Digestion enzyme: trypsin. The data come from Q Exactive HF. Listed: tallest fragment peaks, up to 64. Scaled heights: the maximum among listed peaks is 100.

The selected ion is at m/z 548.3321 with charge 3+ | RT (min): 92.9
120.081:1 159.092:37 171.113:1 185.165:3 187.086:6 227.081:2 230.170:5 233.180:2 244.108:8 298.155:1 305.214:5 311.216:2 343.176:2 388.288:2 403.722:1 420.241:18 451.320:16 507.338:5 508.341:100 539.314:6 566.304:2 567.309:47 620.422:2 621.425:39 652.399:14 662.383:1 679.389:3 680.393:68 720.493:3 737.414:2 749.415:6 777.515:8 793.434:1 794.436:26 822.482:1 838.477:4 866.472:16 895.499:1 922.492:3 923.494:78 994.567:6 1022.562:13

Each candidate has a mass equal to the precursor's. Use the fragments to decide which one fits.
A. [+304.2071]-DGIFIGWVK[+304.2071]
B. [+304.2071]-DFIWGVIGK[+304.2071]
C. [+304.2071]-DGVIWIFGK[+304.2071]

Answer: B
Matched b and y fragment ions: 3 for A, 12 for B and 3 for C.

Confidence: 99%
Ions assigned: 508.341 is y2+ | 923.494 is b5+ | 680.393 is b3+ | 567.309 is b2+ | 621.425 is y3+ | 159.092 is W immonium | 420.241 is b1+ | 451.320 is y1+ | 866.472 is b4+ | 652.399 is a3+ | 1022.562 is b6+ | 244.108 is internal WG | 777.515 is y5+ | 539.314 is a2+ | 994.567 is a6+ | 305.214 is cleaved tag | 838.477 is a4+ | 720.493 is y4+ | 311.216 is y3++ | 343.176 is internal WGV | 171.113 is internal IG | 662.383 is b3-H2O+ | 895.499 is a5+ | 120.081 is F immonium